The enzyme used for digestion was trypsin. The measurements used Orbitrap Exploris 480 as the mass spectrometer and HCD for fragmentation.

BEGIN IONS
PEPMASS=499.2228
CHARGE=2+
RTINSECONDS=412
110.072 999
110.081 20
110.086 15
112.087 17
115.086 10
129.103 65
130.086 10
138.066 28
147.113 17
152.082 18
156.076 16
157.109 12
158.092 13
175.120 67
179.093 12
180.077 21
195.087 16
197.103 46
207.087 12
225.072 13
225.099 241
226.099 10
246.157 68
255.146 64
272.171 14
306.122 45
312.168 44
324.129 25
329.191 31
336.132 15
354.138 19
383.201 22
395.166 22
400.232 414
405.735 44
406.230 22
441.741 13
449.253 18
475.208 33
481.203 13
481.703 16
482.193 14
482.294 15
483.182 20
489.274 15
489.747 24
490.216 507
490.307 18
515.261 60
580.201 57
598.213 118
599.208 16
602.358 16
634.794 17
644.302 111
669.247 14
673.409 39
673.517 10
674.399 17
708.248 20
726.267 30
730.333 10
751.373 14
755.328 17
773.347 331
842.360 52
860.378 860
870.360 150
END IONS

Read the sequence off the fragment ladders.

The precursor sits at m/z 499.2228 with charge 2+, so the neutral mass is 996.431 Da.

y ions, from the C-terminus, starting at water plus a proton (19.018):
y1 175.120: +156.102 = R
y2 272.171: +97.051 = P
y3 329.191: +57.020 = G
y4 400.232: +71.041 = A
y5 515.261: +115.029 = D
y6 644.302: +129.041 = E
y7 773.347: +129.045 = E
y8 860.378: +87.031 = S
What remains between the final y ion and the whole peptide (MH+)? 137.06 = H

b series, read from the N-terminus, starting from a proton (1.007):
b2 225.099: +224.092 = possibly H + S (order not shown)
b3 354.138: +129.039 = E
b4 483.182: +129.044 = E
b5 598.213: +115.031 = D
b6 669.247: +71.034 = A
b7 726.267: +57.020 = G
Delta (MH+ - H2O - last b): 253.16 = possibly P + R (order not shown)

The matched peptide is HSEEDAGPR, calculated mass 996.426 Da.

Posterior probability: 0.99
Fragment matches: y1 (175.120) | y2 (272.171) | y3 (329.191) | y4 (400.232) | y5 (515.261) | y6 (644.302) | y7 (773.347) | y8 (860.378) | b2 (225.099) | b3 (354.138) | b4 (483.182) | b5 (598.213) | b6 (669.247) | b7 (726.267) | y1-H2O (157.109) | y1-NH3 (158.092) | y2-NH3 (255.146) | y3-NH3 (312.168) | y4-NH3 (383.201) | y7-H2O (755.328) | y8-H2O (842.360) | b2-H2O (207.087) | b3-H2O (336.132) | b5-H2O (580.201) | a2 (197.103) | precursor-H2O^2 (490.216) | immonium H (110.072) | immonium R-NH3 (112.087)